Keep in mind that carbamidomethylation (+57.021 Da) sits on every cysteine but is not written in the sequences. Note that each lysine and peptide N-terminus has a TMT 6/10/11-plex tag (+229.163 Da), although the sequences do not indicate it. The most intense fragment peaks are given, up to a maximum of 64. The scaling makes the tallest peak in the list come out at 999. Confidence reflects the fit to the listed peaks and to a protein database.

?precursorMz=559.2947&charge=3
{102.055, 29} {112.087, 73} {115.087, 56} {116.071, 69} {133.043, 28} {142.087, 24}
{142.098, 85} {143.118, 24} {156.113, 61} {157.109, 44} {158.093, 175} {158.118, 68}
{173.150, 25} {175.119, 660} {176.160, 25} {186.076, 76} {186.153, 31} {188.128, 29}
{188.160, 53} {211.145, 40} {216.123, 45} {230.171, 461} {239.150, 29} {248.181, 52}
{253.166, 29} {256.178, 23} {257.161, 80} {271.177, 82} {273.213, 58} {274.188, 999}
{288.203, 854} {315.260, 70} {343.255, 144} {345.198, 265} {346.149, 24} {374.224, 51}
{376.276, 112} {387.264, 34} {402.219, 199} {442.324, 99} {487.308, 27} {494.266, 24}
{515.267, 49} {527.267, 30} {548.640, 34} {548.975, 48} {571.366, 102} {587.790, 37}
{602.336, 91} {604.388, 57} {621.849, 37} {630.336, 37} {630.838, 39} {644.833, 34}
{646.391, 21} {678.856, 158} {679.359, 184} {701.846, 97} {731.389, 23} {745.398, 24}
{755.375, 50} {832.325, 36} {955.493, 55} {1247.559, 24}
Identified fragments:
mz,ion
102.055,imm E
112.087,imm R-17
133.043,imm C(cam)
157.109,y(1)-18
158.093,y(1)-17
175.119,y(1)
230.171,tag ion
256.178,y(2)-18
257.161,y(2)-17
274.188,y(2)
315.260,a(1)
343.255,b(1)
442.324,b(2)
571.366,b(3)
587.790,b(8)^2
701.846,b(10)^2
Top hit: IVECRDDGIDVR
Match confidence: firm
PTMs: only the fixed ones
Formula: C66[13C]4H119N20[15N]O24S
Explained intensity: 47%
Cleavages seen: 6 of 11
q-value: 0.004
Residues whose order the peaks leave open: C4-G8, I9-D10

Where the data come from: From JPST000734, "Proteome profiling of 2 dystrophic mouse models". Sample organism: Mus musculus. Experimental condition: strain: C57BL/6 background; material: tibialis anterior muscle; health: mixed: healthy and Duchenne muscular dystrophy models; time: 80 weeks of age; multiplexed genotypes: wild type, mdx, mdx52 (3 mice each); fraction: IEF fraction 28. Protease used: trypsin. Instrument: Q Exactive; fragmentation: HCD.